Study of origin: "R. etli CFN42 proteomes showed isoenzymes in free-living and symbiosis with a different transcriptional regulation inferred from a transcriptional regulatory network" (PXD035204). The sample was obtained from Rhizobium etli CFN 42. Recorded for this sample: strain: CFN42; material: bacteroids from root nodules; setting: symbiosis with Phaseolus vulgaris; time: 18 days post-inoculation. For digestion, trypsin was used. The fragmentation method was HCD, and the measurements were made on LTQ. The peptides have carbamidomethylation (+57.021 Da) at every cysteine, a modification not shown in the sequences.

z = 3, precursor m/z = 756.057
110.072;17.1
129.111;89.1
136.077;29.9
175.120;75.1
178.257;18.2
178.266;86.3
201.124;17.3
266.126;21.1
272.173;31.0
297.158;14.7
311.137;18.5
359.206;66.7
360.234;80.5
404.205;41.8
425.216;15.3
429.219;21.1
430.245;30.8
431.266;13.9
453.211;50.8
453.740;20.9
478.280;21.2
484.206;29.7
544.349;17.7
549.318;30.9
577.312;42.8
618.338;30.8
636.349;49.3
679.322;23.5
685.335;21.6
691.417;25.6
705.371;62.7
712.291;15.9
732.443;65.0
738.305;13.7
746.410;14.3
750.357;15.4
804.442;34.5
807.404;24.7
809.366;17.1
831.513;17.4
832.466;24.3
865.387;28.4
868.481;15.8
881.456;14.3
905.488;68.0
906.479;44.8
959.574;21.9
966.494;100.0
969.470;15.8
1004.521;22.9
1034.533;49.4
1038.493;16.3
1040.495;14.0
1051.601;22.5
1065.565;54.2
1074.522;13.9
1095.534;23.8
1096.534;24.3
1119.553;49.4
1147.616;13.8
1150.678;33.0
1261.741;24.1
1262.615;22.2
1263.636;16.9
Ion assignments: 175.120 y1 +R; 272.173 y2 +P; 359.206 y3 +S; 430.245 y4 +A; 577.312 y5 +F; 705.371 y6 +Q; 804.442 y7 +V; 905.488 y8 +T; 1034.533 y9 +E; 1147.616 y10 +L; 266.126 b2 +HQ; 478.280 b4 +IV; 549.318 b5 +A; 636.349 b6 +S; 1004.521 b10; 1119.553 b11 +D; 807.404 y15-17^2+; 618.338 b6-18; 484.206 internal PN(deam)GVD; 110.072 H immonium
Hits:
- HQIVASPN(deam)GVDLETVQFASPR, 90%
Elemental formula: C99H156N28O33
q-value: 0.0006
Species: Rhizobium etli
Precursor neutral mass: 2265.149 Da